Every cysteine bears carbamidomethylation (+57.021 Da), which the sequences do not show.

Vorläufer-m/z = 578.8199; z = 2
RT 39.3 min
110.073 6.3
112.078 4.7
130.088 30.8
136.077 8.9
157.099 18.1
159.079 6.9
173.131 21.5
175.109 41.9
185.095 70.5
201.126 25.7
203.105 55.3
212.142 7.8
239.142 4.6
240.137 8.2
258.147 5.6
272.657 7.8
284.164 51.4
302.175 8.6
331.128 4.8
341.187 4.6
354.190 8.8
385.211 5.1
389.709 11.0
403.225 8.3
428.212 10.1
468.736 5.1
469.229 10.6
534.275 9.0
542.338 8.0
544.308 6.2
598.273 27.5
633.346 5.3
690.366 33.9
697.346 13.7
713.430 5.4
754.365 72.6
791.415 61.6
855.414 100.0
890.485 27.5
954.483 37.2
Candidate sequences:
* SDQIVLQEPK, 60%
Fragment annotation: [(713.430, "y(6)"), (331.128, "b(3)"), (130.088, "y(1)-NH3")]

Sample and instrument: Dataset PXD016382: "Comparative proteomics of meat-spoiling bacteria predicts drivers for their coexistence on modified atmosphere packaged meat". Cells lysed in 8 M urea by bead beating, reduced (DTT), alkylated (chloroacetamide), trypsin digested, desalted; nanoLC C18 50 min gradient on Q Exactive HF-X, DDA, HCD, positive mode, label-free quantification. Conditions of this sample: material: bacterial cells; medium: meat simulation medium; time: exponential growth phase. Enzyme: trypsin. Spectra were acquired by HCD fragmentation; the instrument was Q Exactive HF-X.